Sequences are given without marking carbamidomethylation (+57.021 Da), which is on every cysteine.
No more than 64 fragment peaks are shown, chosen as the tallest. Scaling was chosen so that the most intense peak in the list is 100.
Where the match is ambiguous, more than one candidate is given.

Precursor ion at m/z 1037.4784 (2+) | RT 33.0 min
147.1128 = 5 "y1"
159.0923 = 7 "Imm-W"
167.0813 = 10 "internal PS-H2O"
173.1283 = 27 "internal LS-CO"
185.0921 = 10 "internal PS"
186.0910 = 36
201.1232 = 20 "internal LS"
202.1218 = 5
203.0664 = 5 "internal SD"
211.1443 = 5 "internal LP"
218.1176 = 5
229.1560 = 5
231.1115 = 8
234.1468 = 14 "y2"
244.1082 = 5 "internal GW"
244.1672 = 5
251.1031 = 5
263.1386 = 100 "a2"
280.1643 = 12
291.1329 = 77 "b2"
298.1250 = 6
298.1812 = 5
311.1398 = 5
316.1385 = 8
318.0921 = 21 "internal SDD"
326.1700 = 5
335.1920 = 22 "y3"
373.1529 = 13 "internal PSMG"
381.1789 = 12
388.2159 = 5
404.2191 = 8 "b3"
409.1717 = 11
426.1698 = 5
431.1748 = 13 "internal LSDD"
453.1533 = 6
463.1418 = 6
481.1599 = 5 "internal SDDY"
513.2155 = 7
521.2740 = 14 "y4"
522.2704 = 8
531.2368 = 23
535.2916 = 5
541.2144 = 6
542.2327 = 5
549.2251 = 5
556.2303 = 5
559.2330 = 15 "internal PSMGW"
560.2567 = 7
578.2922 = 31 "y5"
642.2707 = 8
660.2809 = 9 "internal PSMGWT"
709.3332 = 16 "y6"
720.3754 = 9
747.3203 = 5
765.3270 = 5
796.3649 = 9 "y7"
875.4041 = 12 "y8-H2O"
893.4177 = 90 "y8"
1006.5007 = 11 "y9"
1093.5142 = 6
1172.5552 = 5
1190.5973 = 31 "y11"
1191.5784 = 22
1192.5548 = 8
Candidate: FE(me)LSDDYPSLPSMGWTSK
ID confidence: 90%
PTMs: methylation on E2; Monoisotopic mass: 2072.9401 Da; Precursor error: +1.0 ppm; Intensity explained: 68%; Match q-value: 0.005; Taxon: Mus musculus; Residues the ladder does not order: F1-E2, S4-Y7, P8-S9

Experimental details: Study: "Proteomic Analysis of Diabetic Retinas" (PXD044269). Species: Mus musculus. Digestion enzyme: trypsin. Run on LTQ Orbitrap Velos, fragmented with HCD.